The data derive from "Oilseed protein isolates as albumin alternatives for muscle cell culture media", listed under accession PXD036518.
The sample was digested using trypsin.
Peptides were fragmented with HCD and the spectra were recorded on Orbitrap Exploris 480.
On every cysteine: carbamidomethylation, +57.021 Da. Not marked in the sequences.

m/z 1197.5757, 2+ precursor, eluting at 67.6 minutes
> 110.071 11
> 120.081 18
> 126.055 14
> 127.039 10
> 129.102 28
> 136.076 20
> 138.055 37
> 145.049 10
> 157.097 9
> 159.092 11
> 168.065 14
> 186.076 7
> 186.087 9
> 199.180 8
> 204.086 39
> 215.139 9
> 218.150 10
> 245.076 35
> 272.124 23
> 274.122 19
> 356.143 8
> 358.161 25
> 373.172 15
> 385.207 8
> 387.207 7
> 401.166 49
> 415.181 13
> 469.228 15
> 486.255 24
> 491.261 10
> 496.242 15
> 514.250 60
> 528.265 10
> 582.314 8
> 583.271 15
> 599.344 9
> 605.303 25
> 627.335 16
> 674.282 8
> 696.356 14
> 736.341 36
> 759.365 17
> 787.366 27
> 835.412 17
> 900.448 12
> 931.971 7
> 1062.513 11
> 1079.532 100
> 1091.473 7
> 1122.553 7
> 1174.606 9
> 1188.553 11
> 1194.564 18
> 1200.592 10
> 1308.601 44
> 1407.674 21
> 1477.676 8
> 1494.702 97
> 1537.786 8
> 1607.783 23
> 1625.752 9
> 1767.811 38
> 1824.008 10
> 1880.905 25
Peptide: GVDEIICISVNDPFVMNSWAK
Reliability: 0.99
Calculated mass: 2393.1396 Da; Error: -1.1 ppm; Explained intensity: 71%; Backbone bonds with an ion: 16 of 20; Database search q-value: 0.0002; Precursor neutral mass: 2393.137 Da
Identified fragments:
> 110.071 11 "none"
> 120.081 18 "immonium F"
> 126.055 14 "none"
> 127.039 10 "none"
> 129.102 28 "a2"
> 136.076 20 "none"
> 138.055 37 "none"
> 145.049 10 "none"
> 157.097 9 "b2"
> 159.092 11 "immonium W"
> 168.065 14 "none"
> 186.076 7 "none"
> 186.087 9 "none"
> 199.180 8 "none"
> 204.086 39 "none"
> 215.139 9 "none"
> 218.150 10 "y2"
> 245.076 35 "int DE"
> 272.124 23 "b3"
> 274.122 19 "int IC"
> 356.143 8 "none"
> 358.161 25 "int DEI"
> 373.172 15 "a4"
> 385.207 8 "none"
> 387.207 7 "y3-NH3"
> 401.166 49 "b4"
> 415.181 13 "none"
> 469.228 15 "none"
> 486.255 24 "a5"
> 491.261 10 "y4"
> 496.242 15 "b5-H2O"
> 514.250 60 "b5"
> 528.265 10 "none"
> 582.314 8 "none"
> 583.271 15 "none"
> 599.344 9 "none"
> 605.303 25 "y5"
> 627.335 16 "b6"
> 674.282 8 "none"
> 696.356 14 "none"
> 736.341 36 "y6"
> 759.365 17 "a7"
> 787.366 27 "b7"
> 835.412 17 "y7"
> 900.448 12 "b8"
> 931.971 7 "none"
> 1062.513 11 "y9-NH3"
> 1079.532 100 "y9"
> 1091.473 7 "none"
> 1122.553 7 "none"
> 1174.606 9 "none"
> 1188.553 11 "none"
> 1194.564 18 "y10"
> 1200.592 10 "b11"
> 1308.601 44 "y11"
> 1407.674 21 "y12"
> 1477.676 8 "y13-NH3"
> 1494.702 97 "y13"
> 1537.786 8 "none"
> 1607.783 23 "y14"
> 1625.752 9 "none"
> 1767.811 38 "y15"
> 1824.008 10 "none"
> 1880.905 25 "y16"